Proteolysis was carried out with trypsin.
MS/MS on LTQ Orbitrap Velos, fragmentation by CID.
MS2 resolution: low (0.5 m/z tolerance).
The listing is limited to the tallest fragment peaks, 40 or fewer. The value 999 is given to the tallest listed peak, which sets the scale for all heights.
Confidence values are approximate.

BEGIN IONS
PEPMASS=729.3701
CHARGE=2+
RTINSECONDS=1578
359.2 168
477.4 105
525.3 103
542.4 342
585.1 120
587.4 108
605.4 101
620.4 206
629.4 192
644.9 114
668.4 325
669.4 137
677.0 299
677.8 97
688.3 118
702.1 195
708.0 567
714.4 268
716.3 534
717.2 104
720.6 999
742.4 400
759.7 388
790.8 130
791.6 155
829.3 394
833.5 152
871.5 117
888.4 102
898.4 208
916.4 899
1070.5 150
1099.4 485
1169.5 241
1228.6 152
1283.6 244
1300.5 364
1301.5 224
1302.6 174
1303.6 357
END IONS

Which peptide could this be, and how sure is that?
{"[TMT6plex]-EC[Nethylmaleimide]ELSPGVNR": 0.99}

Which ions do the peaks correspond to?
720.6	precursor-H2O^2+
916.4	b5
716.3	b3
1099.4	y9
742.4	y7
829.3	b4
542.4	y5
1283.6	b9
1169.5	b8
898.4	b5-H2O
629.4	y6
359.2	b1
1070.5	b7
688.3	a3
871.5	y8
587.4	b2
717.2	b3 13C
525.3	y5-NH3
888.4	a5

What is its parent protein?
Serrate RNA effector molecule homolog (Srrt, Q99MR6), residues 488 to 497.

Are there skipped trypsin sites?
The peptide contains none.

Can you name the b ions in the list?
b1, b2, b3, b4, b5, b7, b8 and b9.

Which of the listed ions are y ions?
y5, y6, y7, y8 and y9.